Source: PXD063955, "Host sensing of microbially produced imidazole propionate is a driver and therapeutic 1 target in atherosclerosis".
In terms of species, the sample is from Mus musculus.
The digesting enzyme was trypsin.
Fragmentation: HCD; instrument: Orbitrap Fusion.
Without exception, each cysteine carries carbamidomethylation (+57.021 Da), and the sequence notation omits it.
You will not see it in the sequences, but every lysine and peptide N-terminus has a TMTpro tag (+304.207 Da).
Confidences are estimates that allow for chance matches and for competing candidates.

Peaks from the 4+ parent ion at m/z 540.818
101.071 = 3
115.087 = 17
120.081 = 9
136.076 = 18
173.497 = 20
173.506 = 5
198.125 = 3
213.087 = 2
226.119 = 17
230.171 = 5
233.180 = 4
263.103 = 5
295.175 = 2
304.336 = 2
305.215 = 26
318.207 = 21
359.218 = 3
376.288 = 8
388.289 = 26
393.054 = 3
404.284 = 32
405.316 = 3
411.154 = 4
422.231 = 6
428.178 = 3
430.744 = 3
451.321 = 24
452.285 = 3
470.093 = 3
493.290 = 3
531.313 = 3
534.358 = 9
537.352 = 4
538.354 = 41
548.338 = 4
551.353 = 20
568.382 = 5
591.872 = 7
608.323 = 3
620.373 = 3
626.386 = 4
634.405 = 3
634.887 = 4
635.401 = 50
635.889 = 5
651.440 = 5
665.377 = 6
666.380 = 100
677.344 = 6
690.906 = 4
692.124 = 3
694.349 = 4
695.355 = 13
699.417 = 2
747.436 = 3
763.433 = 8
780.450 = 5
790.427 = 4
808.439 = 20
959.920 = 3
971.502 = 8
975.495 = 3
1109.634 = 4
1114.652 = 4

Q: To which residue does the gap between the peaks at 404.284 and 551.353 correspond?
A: That is a gap of 147.069, so it matches phenylalanine (F) (residue mass 147.068).

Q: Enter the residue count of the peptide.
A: The peptide is 11 residues long.

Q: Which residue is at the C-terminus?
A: K = lysine.

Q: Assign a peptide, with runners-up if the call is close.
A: VFDPQSDKPSK (99%)

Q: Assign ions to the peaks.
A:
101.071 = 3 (Imm-Q)
115.087 = 17 (?)
120.081 = 9 (Imm-F)
136.076 = 18 (?)
173.497 = 20 (?)
173.506 = 5 (?)
198.125 = 3 (int(PQ-28))
213.087 = 2 (int(DP))
226.119 = 17 (int(PQ))
230.171 = 5 (?)
233.180 = 4 (?)
263.103 = 5 (int(FD))
295.175 = 2 (?)
304.336 = 2 (?)
305.215 = 26 (cleaved tag)
318.207 = 21 (y3^2+)
359.218 = 3 (?)
376.288 = 8 (a1)
388.289 = 26 (?)
393.054 = 3 (?)
404.284 = 32 (b1)
405.316 = 3 (?)
411.154 = 4 (?)
422.231 = 6 (?)
428.178 = 3 (int(DPQS))
430.744 = 3 (?)
451.321 = 24 (y1)
452.285 = 3 (?)
470.093 = 3 (?)
493.290 = 3 (?)
531.313 = 3 (?)
534.358 = 9 (y4^2+)
537.352 = 4 (?)
538.354 = 41 (y2)
548.338 = 4 (int(DK))
551.353 = 20 (b2)
568.382 = 5 (?)
591.872 = 7 (y5^2+)
608.323 = 3 (?)
620.373 = 3 (?)
626.386 = 4 (y6-18^2+)
634.405 = 3 (?)
634.887 = 4 (?)
635.401 = 50 (y3)
635.889 = 5 (?)
651.440 = 5 (?)
665.377 = 6 (?)
666.380 = 100 (b3)
677.344 = 6 (?)
690.906 = 4 (y7-17^2+)
692.124 = 3 (?)
694.349 = 4 (?)
695.355 = 13 (?)
699.417 = 2 (y7^2+)
747.436 = 3 (?)
763.433 = 8 (b4)
780.450 = 5 (?)
790.427 = 4 (?)
808.439 = 20 (?)
959.920 = 3 (?)
971.502 = 8 (?)
975.495 = 3 (?)
1109.634 = 4 (?)
1114.652 = 4 (?)
Looks chimeric with: ESSSIYISK (3+, m/z 541.31): 608.323 is b3, 651.440 is y3, 695.355 is b4, 808.439 is b5, 971.502 is b6